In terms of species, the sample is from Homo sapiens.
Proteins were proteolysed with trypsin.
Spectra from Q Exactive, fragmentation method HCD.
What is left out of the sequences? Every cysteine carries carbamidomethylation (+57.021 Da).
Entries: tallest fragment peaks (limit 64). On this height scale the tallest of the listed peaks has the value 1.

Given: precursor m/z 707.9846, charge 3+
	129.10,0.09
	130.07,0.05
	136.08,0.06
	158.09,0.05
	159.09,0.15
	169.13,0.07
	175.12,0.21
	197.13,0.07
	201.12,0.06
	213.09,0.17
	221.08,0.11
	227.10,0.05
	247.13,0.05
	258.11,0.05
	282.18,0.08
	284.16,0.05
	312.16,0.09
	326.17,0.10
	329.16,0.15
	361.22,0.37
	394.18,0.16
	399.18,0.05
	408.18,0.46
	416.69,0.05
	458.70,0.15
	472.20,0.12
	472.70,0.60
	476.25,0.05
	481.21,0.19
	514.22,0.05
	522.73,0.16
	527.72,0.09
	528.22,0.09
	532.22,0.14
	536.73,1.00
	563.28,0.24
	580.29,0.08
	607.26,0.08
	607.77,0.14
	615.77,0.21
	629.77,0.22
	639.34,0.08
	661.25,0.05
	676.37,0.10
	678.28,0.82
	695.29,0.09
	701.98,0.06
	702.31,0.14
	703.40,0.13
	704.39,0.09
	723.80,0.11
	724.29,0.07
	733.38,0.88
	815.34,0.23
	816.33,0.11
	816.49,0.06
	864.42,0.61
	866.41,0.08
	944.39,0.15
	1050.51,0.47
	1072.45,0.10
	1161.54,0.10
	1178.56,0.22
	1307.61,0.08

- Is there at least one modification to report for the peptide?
  Yes; deamidation on Q8.

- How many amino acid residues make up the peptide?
  It contains 18 residues.

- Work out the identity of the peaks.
  536.73  b9++
733.38  y7
678.28  b6
864.42  y8
472.70  b8++
1050.51  y9
408.18  b7++
361.22  y3
563.28  y5
815.34  b7
629.77  b10++
1178.56  y10
175.12  y1
329.16  b3
159.09  W immonium
944.39  b8
702.31  precursor-NH3+++
723.80  b12++
1072.45  b9
676.37  y6
1161.54  y10-NH3
695.29  b11++
528.22  b9-NH3++
527.72  b9-H2O++
1307.61  y11
136.08  Y immonium
201.12  internal LS
701.98  precursor-H2O+++
661.25  b6-NH3
476.25  y4
158.09  y1-NH3
258.11  internal Q(+0.98)Q

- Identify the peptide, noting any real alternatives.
  RGDYADHQ(+0.98)QWMGLSDSVR
Posterior probability: 99%

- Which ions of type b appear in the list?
  b3, b6, b7, b8, b9, b10, b11 and b12.